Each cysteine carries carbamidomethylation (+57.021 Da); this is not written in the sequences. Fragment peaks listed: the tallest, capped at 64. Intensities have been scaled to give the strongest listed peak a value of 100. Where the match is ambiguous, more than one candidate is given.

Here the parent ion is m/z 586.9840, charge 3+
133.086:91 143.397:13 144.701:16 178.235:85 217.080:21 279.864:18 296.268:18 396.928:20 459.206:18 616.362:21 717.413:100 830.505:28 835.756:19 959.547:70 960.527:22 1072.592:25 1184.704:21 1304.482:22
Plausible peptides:
- TDLEEVIELTQDLIK: 90%
Mods: none
Formula: C77H131N17O29
Monoisotopic mass: 1757.9299 Da
Share of listed intensity explained: 41%
Cleavages seen: 6 of 14
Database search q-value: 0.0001
Taxon: Trichoplusia ni
Precursor neutral mass: 1757.930 Da
Residues whose order the peaks leave open: T1-D2, L3-E4, E5-I7, Q11-K15
Assigned peaks:
* 616.36 = y5
* 717.41 = y6
* 830.51 = y7
* 959.55 = y8
* 217.08 = b2
* 459.21 = b4

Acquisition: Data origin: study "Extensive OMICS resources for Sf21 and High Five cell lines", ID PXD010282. Species listed for the study: Spodoptera frugiperda and Trichoplusia ni. Recorded for this sample: strain: High Five; material: cells; extract: tryptic peptides, high pH reversed-phase prefractionated; method: MaxQuant Andromeda peak list, HCD FTMS. For digestion, trypsin was used. Peaks come from MaxQuant's processed lists, in which most multiply charged fragments are given as 1+.